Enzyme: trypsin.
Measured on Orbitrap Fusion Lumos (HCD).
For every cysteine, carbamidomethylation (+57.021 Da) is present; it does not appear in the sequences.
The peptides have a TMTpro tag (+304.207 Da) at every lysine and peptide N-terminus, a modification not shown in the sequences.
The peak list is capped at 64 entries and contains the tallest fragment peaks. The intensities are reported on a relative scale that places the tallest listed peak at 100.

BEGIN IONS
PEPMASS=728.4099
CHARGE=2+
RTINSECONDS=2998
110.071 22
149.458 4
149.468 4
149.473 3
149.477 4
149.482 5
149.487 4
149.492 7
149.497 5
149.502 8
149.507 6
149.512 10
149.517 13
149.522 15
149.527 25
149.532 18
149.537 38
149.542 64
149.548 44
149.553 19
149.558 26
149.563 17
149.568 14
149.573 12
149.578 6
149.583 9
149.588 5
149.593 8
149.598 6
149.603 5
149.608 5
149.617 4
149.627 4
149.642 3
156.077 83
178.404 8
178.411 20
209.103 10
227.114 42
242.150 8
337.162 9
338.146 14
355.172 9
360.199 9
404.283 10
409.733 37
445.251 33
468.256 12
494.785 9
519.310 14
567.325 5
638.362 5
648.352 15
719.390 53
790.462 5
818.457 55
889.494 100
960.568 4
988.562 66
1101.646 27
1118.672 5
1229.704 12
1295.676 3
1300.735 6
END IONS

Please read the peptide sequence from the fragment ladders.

A neutral mass of 1454.805 Da follows from the precursor at m/z 728.4099 with charge 2+.

y ladder from the C-terminus, baseline water + proton = 19.018:
y1 156.077: +137.059 = H
y2 227.114: +71.037 = A
y3 355.172: +128.058 = Q
y4 468.256: +113.084 = L/I
y5 567.325: +99.069 = V
y6 638.362: +71.037 = A
Last y ion to MH+: 817.45 = residues not identified by this step

Series: b; read from: N-terminus; start: a proton (1.007):
b1 404.283: +403.276 = V with the terminal +304.21
b2 519.310: +115.027 = D
b3 648.352: +129.042 = E
b4 719.390: +71.038 = A
b5 818.457: +99.067 = V
b6 889.494: +71.037 = A
b7 988.562: +99.068 = V
b8 1101.646: +113.084 = L/I
b9 1229.704: +128.058 = Q
b10 1300.735: +71.031 = A
How far from the last b ion to MH+ minus water? 137.07 = H

The peptide VDEAVAVLQAH is the match, with a theoretical mass of 1454.805 Da. Telling L from I takes more than these masses.

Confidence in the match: 99%
Peak assignments: 110.071 -> imm(H), 156.077 -> y1, 209.103 -> y2-H2O, 227.114 -> y2, 242.150 -> int(LQ), 337.162 -> y3-H2O, 338.146 -> y3-NH3, 355.172 -> y3, 404.283 -> b1, 468.256 -> y4, 519.310 -> b2, 567.325 -> y5, 638.362 -> y6, 648.352 -> b3, 719.390 -> b4, 790.462 -> a5, 818.457 -> b5, 889.494 -> b6, 960.568 -> a7, 988.562 -> b7, 1101.646 -> b8, 1229.704 -> b9, 1300.735 -> b10